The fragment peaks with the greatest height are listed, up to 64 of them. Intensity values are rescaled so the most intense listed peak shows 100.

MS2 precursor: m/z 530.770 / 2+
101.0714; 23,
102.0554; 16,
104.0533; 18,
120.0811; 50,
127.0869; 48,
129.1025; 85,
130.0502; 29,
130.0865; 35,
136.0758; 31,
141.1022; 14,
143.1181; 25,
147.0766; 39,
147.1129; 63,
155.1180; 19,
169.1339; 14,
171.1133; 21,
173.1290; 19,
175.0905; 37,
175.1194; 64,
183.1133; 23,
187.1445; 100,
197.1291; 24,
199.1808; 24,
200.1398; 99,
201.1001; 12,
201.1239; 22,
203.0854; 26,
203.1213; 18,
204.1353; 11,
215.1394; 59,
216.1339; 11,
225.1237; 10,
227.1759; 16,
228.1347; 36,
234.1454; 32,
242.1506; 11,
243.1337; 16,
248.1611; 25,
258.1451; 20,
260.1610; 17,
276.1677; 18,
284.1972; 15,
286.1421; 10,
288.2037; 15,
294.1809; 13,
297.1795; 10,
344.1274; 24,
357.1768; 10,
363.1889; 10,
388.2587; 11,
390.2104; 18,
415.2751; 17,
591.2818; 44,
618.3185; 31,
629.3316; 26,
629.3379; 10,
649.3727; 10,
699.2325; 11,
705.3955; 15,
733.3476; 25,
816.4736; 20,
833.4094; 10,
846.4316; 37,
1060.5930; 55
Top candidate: NIELPMDTK
Confidence: very high, 99%
Other candidates: -
Molecular formula: C45H77N11O16S | Cleavages seen: 6 of 8 | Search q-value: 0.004 | Species: Homo sapiens | Precursor neutral mass: 1059.525 Da | Residues the ladder does not order: N1-I2, P5-M6
Peak assignments: 147.1129: y1+, 248.1611: y2+, 363.1889: y3+, 591.2818: y5+, 833.4094: y7+, 228.1347: b2+, 357.1768: b3+, 129.1025: y1-H2O+, 130.0865: y1-NH3+, 200.1398: a2+, 344.1274: int. PMD, 102.0554: immonium E, 104.0533: immonium M

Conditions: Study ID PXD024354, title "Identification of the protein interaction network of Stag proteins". The sample was sourced from Homo sapiens. Recorded for this sample: strain: HCT116 RAD21-mAID-mClover OsTIR1; material: chromatin-bound protein immunoprecipitate. The proteins were cleaved with trypsin. The instrument was Q Exactive. Where isotope peaks gave a fragment's charge, it was converted to its singly charged m/z.